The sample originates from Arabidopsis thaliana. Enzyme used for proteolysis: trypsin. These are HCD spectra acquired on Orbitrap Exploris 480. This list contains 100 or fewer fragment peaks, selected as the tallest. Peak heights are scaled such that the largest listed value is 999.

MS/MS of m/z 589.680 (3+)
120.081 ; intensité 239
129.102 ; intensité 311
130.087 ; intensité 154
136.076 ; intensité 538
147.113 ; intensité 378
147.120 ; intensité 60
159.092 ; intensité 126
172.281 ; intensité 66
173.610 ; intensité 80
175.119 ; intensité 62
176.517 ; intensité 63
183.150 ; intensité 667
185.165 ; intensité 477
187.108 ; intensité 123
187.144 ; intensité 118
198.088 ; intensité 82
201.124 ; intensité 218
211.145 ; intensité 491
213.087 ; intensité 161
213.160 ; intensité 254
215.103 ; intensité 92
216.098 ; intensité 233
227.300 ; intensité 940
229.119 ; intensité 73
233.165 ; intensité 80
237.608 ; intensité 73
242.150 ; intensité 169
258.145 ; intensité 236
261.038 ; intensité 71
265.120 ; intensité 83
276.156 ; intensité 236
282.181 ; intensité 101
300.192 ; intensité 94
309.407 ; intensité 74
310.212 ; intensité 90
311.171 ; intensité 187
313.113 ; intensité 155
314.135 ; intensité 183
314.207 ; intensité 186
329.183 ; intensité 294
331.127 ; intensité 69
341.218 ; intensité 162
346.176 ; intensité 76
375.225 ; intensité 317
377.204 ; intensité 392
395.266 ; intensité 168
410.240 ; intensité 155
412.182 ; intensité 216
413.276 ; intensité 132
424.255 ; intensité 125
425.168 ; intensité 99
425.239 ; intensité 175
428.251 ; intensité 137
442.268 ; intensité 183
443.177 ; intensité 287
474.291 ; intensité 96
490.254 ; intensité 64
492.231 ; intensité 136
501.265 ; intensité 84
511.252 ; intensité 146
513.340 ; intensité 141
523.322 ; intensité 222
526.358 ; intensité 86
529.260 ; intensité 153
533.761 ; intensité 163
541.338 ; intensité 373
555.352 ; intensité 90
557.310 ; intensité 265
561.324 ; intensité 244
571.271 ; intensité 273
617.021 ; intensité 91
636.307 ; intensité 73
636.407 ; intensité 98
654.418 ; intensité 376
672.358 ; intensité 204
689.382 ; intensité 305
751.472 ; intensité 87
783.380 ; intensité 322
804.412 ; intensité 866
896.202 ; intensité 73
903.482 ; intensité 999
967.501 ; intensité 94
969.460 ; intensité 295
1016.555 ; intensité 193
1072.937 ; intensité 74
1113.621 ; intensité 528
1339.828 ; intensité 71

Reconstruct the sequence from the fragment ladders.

The neutral mass of the precursor (m/z 589.680, 3+) is 1766.018 Da.

y series, read from the C-terminus, beginning at water plus a proton (19.018):
y1 147.113: +128.095 = K
y2 276.156: +129.043 = E
y3 375.225: +99.069 = V
y4 474.291: +99.066 = V
y5 561.324: +87.033 = S
y6 689.382: +128.058 = Q
y7 804.412: +115.030 = D
y8 903.482: +99.070 = V
y9 1016.555: +113.073 = L/I
y10 1113.621: +97.066 = P
Step from the final y ion to the whole peptide (MH+): 653.40 = a gap, not read here

The b ions, taken from the N-terminus, build up from a proton (1.007):
b2 213.160: +212.153 = tentatively L/I + V, order unknown
b3 341.218: +128.058 = Q
b4 428.251: +87.033 = S
b5 541.338: +113.087 = L/I
b6 654.418: +113.080 = L/I
b7 751.472: +97.054 = P

What the steps support is {212.153}QSLLPLVDQSVVEK; they leave the rest open. Leu and Ile weigh the same, so both are written L.

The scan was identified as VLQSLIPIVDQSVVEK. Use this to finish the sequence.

Gap 212.153 -> VL (212.152)
Calculated mass 1766.019 Da; observed 1766.018 Da.

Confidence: almost certain
Fragment ions:
147.113 y1
276.156 y2
375.225 y3
474.291 y4
561.324 y5
689.382 y6
804.412 y7
903.482 y8
1016.555 y9
1113.621 y10
557.310 y10^2
213.160 b2
341.218 b3
428.251 b4
541.338 b5
654.418 b6
751.472 b7
129.102 y1-H2O
130.087 y1-NH3
258.145 y2-H2O
672.358 y6-NH3
410.240 b4-H2O
523.322 b5-H2O
636.407 b6-H2O
185.165 a2
513.340 a5
183.150 int IP-CO
187.108 int SV
198.088 int QS-H2O
201.124 int SL
211.145 int IP
215.103 int VD
216.098 int QS
229.119 int VE
242.150 int LQ
310.212 int PIV
311.171 int LQS-H2O
313.113 int DQS-H2O
314.207 int SLI
329.183 int LQS
331.127 int DQS
425.239 int PIVD
442.268 int LQSL